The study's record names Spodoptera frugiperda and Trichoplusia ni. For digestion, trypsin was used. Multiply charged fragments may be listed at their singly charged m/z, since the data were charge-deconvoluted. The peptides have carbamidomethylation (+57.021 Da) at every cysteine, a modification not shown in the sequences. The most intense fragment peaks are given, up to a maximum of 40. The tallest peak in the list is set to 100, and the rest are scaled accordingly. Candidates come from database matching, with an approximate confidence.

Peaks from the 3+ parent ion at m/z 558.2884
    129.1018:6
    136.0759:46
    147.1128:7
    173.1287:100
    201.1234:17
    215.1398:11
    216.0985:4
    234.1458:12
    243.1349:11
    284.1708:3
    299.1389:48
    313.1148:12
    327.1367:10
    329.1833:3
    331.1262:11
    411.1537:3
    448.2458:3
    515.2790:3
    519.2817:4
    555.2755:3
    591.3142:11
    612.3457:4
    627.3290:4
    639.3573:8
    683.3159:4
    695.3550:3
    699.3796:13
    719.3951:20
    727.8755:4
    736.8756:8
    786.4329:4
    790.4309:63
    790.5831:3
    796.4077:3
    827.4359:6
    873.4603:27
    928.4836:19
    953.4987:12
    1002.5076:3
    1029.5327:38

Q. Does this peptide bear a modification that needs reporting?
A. No, nothing to report.

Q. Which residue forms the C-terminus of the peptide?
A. It is lysine (K).

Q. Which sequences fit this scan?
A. SIDSQLTTQSHQISK
Reliability: 99%
Also possible: none in contention

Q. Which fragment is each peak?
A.
129.1018 → y1-18
147.1128 → y1
173.1287 → a2
201.1234 → b2
215.1398 → internal LT
216.0985 → internal SQ
234.1458 → y2
313.1148 → internal DSQ-18
329.1833 → internal SQL
331.1262 → internal DSQ
612.3457 → y5
627.3290 → y11-17^2
699.3796 → y6
736.8756 → y13^2
827.4359 → y7
928.4836 → y8
1029.5327 → y9

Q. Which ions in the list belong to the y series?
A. y1, y2, y5, y6, y7, y8, y9 and y13.